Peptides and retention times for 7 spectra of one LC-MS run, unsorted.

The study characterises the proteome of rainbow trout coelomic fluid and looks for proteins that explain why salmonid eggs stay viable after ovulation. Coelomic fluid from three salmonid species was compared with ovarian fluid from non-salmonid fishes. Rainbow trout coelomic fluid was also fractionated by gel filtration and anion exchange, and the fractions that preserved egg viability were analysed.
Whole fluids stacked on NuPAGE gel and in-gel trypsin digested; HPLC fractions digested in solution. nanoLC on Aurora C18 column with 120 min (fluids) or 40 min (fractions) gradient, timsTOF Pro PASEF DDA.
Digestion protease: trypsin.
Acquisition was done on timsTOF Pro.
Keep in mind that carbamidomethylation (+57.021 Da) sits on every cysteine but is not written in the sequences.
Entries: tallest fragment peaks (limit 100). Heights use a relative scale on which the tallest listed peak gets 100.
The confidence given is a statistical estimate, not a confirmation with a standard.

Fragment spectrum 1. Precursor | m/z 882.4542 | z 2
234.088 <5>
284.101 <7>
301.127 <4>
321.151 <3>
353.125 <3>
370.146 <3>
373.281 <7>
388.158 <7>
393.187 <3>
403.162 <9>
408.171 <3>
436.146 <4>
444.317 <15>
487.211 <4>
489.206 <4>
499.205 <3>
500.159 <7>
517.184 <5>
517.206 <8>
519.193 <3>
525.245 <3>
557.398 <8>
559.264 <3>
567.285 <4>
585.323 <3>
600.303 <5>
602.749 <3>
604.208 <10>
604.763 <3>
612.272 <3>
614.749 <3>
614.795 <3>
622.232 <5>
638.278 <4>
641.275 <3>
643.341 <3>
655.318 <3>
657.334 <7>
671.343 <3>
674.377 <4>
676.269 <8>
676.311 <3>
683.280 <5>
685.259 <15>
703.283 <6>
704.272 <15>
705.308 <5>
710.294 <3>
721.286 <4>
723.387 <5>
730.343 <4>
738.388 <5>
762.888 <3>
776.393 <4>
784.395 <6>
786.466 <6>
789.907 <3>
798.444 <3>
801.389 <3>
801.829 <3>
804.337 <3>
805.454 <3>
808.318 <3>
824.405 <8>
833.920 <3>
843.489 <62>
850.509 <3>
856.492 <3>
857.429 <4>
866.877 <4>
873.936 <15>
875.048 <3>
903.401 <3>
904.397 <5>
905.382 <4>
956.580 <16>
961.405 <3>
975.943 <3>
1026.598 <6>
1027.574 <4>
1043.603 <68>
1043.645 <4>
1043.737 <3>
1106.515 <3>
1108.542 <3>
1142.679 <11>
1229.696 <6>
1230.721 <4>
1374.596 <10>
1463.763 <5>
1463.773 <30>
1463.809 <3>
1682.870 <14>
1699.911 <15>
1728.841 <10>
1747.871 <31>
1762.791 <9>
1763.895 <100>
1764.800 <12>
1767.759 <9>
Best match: WNSM(ox)SVSLGNDIALIK
Chance of being right: 0.99
Marked peaks:
* 373.28 = y3
* 444.32 = y4
* 557.40 = y5
* 786.47 = y7
* 843.49 = y8
* 956.58 = y9
* 1043.60 = y10
* 1142.68 = y11
* 1229.70 = y12
* 1463.77 = y14
* 301.13 = b2
* 388.16 = b3
* 622.23 = b5
* 721.29 = b6
* 808.32 = b7
* 1026.60 = y10-17
* 723.39 = y14-18^2+
* 284.10 = b2-17
* 370.15 = b3-18
* 517.18 = b4-18
* 604.21 = b5-18
* 703.28 = b6-18
* 704.27 = b6-17
* 903.40 = b8-18
* 904.40 = b8-17
* 961.41 = b9-17
* 1374.60 = b13-17
* 873.94 = p-17^2+
* 1763.90 = p
* 436.15 = int NSM(ox)S
Retention time: 74.3 min

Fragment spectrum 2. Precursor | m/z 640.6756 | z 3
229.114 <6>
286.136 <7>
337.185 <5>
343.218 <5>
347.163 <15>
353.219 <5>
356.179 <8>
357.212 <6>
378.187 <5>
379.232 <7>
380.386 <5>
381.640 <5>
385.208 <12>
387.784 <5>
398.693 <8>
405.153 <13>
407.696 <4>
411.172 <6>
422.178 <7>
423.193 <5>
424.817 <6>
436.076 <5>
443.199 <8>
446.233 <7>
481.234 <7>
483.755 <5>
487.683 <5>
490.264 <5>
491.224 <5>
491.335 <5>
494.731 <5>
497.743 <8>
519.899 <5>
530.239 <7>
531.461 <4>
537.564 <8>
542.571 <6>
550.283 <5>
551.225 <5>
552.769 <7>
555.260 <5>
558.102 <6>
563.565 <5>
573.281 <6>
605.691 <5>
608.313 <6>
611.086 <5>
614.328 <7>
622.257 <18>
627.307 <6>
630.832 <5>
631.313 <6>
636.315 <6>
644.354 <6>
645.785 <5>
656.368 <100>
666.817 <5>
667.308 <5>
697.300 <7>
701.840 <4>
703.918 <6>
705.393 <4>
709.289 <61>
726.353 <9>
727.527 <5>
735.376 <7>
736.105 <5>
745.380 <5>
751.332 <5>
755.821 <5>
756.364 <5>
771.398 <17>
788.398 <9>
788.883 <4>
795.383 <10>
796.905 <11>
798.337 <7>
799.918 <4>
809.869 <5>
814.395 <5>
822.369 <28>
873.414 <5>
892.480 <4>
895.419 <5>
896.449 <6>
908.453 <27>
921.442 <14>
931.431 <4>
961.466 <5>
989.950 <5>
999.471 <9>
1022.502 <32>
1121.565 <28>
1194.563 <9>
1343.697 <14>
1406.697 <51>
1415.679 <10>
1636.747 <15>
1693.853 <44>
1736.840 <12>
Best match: LITSVGEVVNHDPLVGDR
Chance of being right: 0.99
Marked peaks:
* 347.16 = y3
* 446.23 = y4
* 656.37 = y6
* 771.40 = y7
* 908.45 = y8
* 1022.50 = y9
* 1121.57 = y10
* 1406.70 = y13
* 796.91 = y15^2+
* 1693.85 = y16
* 552.77 = y10-17^2+
* 788.40 = y15-17^2+
* 1343.70 = b13-18
* 385.21 = int VGEV
Likely interfering peptide: SPVSFAHSWVLSAESCR, 3+, precursor 640.64. Ions: y3 422.18, y4 551.23, y5 622.26, y6 709.29, b7 726.35, y7 822.37, y8 921.44, b9 999.47, y14 1636.75
Retention time: 66.6 min

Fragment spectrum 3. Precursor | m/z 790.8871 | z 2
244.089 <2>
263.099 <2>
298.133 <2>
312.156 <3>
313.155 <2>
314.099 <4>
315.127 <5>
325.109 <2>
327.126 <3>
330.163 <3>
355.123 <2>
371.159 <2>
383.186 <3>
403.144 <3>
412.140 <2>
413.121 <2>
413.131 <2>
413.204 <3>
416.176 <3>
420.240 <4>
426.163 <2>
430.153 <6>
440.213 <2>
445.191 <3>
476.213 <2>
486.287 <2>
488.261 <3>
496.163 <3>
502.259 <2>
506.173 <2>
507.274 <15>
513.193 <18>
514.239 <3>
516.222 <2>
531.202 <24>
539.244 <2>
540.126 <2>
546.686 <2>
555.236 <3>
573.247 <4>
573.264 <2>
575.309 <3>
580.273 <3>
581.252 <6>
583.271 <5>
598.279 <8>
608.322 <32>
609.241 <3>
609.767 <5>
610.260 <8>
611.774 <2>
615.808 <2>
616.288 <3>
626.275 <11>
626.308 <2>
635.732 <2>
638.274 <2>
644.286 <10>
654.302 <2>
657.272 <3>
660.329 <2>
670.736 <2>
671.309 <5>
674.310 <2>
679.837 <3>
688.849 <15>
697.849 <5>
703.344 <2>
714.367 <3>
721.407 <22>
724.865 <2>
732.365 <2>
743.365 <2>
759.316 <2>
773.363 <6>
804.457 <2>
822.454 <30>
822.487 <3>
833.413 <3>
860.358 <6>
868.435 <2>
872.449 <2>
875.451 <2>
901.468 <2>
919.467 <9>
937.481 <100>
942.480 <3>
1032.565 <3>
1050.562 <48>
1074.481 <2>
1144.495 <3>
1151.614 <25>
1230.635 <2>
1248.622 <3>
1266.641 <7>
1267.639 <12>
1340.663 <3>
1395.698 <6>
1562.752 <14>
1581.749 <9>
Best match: DAQDTIDTLTSTATK
Chance of being right: 0.99
Marked peaks:
* 420.24 = y4
* 507.27 = y5
* 608.32 = y6
* 721.41 = y7
* 822.45 = y8
* 937.48 = y9
* 1050.56 = y10
* 1151.61 = y11
* 1266.64 = y12
* 697.85 = y13^2+
* 315.13 = b3
* 430.15 = b4
* 531.20 = b5
* 644.29 = b6
* 759.32 = b7
* 860.36 = b8
* 1074.48 = b10
* 804.46 = y8-18
* 919.47 = y9-18
* 1032.57 = y10-18
* 1248.62 = y12-18
* 688.85 = y13-18^2+
* 724.87 = y14-17^2+
* 412.14 = b4-18
* 413.13 = b4-17
* 513.19 = b5-18
* 626.28 = b6-18
* 1144.50 = b11-17
* 616.29 = a6
* 312.16 = int DTI-18
* 330.16 = int DTI
* 416.18 = int AQDT
* 445.19 = int DTID
Retention time: 57.3 min

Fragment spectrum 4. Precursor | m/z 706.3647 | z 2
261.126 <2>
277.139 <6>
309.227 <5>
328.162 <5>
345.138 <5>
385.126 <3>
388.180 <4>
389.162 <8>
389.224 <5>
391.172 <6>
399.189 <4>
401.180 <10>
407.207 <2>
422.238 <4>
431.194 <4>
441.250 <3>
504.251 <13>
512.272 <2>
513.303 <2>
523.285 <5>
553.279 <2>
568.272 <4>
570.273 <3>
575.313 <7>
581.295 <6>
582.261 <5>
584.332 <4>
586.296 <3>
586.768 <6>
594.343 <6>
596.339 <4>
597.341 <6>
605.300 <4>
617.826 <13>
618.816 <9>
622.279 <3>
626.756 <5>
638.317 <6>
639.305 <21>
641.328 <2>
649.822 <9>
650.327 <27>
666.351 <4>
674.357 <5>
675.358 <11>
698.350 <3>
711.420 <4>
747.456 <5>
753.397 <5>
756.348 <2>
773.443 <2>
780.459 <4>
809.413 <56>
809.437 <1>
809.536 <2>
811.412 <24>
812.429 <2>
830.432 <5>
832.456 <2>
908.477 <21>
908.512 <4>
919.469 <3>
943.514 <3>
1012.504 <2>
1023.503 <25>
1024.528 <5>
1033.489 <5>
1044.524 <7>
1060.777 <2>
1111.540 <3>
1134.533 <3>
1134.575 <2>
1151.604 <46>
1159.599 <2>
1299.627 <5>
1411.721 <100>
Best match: IM(ox)KDVGLAYTER
Chance of being right: 0.99
Marked peaks:
* 568.27 = y4
* 639.31 = y5
* 809.41 = y7
* 908.48 = y8
* 1023.50 = y9
* 1151.60 = y10
* 649.82 = y11^2+
* 261.13 = b2
* 389.22 = b3
* 504.25 = b4
* 388.18 = y3-17
* 622.28 = y5-17
* 1134.58 = y10-17
* 617.83 = y11-64^2+
* 586.30 = b5-17
* 596.34 = b6-64
* 780.46 = b8-64
* 1411.72 = p
Retention time: 26.5 min

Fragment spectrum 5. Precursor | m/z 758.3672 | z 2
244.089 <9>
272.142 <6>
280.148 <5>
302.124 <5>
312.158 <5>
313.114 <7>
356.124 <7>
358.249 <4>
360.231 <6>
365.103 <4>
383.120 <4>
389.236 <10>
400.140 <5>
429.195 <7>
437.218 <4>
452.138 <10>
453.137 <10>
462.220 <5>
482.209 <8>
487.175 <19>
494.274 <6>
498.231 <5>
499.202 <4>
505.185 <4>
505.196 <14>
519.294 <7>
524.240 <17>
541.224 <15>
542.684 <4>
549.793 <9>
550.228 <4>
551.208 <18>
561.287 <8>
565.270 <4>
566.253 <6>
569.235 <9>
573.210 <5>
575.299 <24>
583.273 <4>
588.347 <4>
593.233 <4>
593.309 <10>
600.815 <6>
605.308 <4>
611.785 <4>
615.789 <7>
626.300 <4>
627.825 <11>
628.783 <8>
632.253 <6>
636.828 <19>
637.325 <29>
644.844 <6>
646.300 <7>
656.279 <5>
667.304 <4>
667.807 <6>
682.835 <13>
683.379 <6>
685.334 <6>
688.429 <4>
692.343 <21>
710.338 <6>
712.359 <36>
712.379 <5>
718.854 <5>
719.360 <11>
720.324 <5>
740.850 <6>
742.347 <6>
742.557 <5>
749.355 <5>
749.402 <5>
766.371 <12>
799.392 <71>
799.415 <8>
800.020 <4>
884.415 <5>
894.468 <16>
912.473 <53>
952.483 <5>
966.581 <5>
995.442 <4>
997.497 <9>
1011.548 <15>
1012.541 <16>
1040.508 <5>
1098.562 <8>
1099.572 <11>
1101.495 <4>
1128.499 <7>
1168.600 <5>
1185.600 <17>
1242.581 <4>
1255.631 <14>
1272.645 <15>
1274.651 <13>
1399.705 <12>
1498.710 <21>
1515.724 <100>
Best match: DQSSSVLSHGELEK
Chance of being right: 0.99
Marked peaks:
* 389.24 = y3
* 575.30 = y5
* 712.36 = y6
* 799.39 = y7
* 912.47 = y8
* 1011.55 = y9
* 1098.56 = y10
* 549.79 = y10^2+
* 1185.60 = y11
* 593.31 = y11^2+
* 1272.65 = y12
* 636.83 = y12^2+
* 244.09 = b2
* 505.19 = b5
* 894.47 = y8-18
* 1168.60 = y11-17
* 1255.63 = y12-17
* 627.83 = y12-18^2+
* 692.34 = y13-17^2+
* 313.11 = b3-18
* 400.14 = b4-18
* 487.18 = b5-18
* 462.22 = b9-18^2+
* 611.79 = b12-18^2+
* 749.36 = p-18^2+
* 1515.72 = p
* 429.20 = int GELE
* 637.33 = y12^2+ isotope
Retention time: 26.9 min

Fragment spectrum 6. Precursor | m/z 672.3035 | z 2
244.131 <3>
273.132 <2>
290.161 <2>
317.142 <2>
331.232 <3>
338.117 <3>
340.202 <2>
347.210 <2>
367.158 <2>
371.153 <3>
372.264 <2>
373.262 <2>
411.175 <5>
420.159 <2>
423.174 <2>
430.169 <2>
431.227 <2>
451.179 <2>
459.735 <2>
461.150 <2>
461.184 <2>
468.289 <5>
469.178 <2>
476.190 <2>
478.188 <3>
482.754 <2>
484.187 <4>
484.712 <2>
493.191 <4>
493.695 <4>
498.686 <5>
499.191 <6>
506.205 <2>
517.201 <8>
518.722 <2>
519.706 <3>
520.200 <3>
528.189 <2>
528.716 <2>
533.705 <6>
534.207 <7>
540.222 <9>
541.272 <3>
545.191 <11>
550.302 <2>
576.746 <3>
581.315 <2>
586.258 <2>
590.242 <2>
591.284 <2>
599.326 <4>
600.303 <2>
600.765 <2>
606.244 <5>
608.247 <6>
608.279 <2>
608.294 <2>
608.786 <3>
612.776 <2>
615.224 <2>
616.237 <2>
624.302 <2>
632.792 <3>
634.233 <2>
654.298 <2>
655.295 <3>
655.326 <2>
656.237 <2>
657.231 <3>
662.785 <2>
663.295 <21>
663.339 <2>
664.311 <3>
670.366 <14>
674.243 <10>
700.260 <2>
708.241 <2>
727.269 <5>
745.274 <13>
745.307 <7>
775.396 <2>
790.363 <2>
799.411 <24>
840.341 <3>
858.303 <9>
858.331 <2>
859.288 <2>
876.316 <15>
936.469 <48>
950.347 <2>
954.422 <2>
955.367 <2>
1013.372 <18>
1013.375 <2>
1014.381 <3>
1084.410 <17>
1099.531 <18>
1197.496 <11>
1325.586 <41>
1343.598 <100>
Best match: EDYHEAMHALK
Chance of being right: 0.99
Marked peaks:
* 331.23 = y3
* 468.29 = y4
* 599.33 = y5
* 670.37 = y6
* 799.41 = y7
* 936.47 = y8
* 1099.53 = y9
* 545.19 = b4
* 674.24 = b5
* 745.27 = b6
* 876.32 = b7
* 1013.38 = b8
* 1084.41 = b9
* 1197.50 = b10
* 459.74 = y8-18^2+
* 727.27 = b6-18
* 858.30 = b7-18
* 533.71 = b9-18^2+
* 590.24 = b10-18^2+
* 517.20 = a4
* 663.30 = p-18^2+
* 1343.60 = p
* 430.17 = int YHE
* 534.21 = b9-18^2+ isotope
* 1014.38 = b8 isotope
Retention time: 23.1 min

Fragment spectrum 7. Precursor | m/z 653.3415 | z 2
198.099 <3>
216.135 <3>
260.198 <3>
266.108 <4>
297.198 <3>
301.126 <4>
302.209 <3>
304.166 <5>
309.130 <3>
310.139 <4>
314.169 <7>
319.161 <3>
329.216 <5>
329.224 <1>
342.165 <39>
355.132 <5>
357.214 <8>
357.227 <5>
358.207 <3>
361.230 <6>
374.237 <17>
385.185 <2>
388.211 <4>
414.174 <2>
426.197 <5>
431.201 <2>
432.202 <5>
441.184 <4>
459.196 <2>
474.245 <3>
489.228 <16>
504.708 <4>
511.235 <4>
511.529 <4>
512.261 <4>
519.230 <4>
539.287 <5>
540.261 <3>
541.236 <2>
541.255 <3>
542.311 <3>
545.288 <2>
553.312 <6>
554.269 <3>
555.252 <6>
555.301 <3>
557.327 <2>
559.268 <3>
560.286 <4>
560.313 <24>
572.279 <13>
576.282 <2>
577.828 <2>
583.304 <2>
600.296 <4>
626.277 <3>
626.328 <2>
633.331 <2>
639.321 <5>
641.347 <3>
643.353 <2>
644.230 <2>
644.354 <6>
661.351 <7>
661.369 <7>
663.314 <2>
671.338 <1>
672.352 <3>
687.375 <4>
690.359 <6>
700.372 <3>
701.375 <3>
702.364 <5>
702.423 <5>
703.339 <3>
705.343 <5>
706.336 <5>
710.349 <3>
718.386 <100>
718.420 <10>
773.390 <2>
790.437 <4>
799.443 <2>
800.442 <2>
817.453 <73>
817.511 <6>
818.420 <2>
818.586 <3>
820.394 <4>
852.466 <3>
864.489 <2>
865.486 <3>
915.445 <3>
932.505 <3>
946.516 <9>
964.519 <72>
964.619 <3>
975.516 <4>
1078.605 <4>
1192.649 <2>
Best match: (ac)-ADIFVGTWNLK
Chance of being right: 0.99
Marked peaks:
* 260.20 = y2
* 374.24 = y3
* 560.31 = y4
* 661.37 = y5
* 718.39 = y6
* 817.45 = y7
* 964.52 = y8
* 1192.65 = y10
* 342.17 = b3
* 489.23 = b4
* 357.21 = y3-17
* 643.35 = y5-18
* 700.37 = y6-18
* 701.38 = y6-17
* 799.44 = y7-18
* 800.44 = y7-17
* 946.52 = y8-18
* 474.25 = y8-17^2+
* 314.17 = a3
* 301.13 = int WN
* 304.17 = int FVG
* 459.20 = int GTWN
Retention time: 93.6 min